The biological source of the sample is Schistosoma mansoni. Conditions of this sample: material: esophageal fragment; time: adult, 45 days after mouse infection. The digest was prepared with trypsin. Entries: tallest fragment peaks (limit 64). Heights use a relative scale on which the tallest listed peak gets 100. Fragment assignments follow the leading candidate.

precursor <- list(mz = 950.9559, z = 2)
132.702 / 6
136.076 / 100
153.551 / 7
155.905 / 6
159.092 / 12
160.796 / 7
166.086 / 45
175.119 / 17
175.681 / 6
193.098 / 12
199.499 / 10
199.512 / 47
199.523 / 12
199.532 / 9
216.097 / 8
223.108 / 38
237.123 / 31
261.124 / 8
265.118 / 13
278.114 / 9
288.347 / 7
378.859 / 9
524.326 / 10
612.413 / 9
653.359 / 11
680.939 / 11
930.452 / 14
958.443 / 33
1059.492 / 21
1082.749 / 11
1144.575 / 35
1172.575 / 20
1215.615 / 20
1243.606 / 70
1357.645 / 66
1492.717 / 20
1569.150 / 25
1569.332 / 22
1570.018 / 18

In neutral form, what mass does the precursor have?
1899.897 Da; that is (m/z − 1.00728) times 2.

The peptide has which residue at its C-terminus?
Phenylalanine, F.

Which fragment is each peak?
Imm-Y (136.076) | y1 (166.086) | internal ASG (216.097) | y2 (223.108) | a2 (237.123) | b2 (265.118) | internal GGY (278.114) | a7 (930.452) | b7 (958.443) | b8 (1059.492) | a9 (1144.575) | b9 (1172.575) | a10 (1215.615) | b10 (1243.606) | b12 (1357.645)

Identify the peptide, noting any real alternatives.
TYFNRFETLAGGYASGF
Confidence: 0.90

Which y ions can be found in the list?
y1 and y2.

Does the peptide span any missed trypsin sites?
Uncut after R5; total 1.

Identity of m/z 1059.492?
m/z 1059.492 is due to b8, that is, the first 8 residues (TYFNRFET), charge 1+.

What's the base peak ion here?
For m/z 136.076, the assignment is Imm-Y: the immonium ion of tyrosine.